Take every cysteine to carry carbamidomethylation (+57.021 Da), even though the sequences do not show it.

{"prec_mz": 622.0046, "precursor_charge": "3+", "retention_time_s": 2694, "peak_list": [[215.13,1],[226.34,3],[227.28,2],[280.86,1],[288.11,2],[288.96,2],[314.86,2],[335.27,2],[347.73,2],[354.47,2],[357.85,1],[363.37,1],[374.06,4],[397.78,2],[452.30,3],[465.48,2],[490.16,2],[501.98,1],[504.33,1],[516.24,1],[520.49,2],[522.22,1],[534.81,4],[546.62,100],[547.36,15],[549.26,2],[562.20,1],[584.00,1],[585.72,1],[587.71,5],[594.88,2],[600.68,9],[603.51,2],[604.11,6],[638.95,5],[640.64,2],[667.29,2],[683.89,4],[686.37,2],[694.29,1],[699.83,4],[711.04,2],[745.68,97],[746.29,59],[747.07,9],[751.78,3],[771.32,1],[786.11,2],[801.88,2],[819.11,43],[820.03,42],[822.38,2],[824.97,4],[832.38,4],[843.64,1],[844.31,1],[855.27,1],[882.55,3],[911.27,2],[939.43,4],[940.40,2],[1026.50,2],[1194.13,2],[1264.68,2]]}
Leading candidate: LLM[Oxidation]PEFPVEKFVEAAK
Match probability: 90%
Calculated monoisotopic mass: 1862.9852 Da | Precursor error: +3.6 ppm | Matched intensity: 52% | Backbone bonds with an ion: 3 of 15 | Measured neutral mass: 1862.992 Da | Residues whose order the peaks leave open: P4-K10, F11-K16
Assigned peaks: {"y14+++": 546.62, "y13++": 745.68, "y14++": 819.11, "b10++": 600.68, "b3": 374.06, "y8-H2O++": 452.30}

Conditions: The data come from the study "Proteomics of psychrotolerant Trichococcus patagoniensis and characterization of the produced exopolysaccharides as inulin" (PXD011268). Sample: Trichococcus patagoniensis. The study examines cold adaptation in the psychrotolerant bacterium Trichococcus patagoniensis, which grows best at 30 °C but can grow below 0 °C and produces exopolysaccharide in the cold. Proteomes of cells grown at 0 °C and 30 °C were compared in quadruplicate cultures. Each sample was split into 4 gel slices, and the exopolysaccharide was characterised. Sample details: strain: DSM 18806T; material: cells; treatment: growth at 30 °C; extract: French press lysate, in-gel tryptic digest; fraction: gel slice c. Protease: trypsin. The peptide ions were fragmented by CID; the mass spectrometer was LTQ Orbitrap. Fragment masses are of low resolution, good to about 0.5 m/z.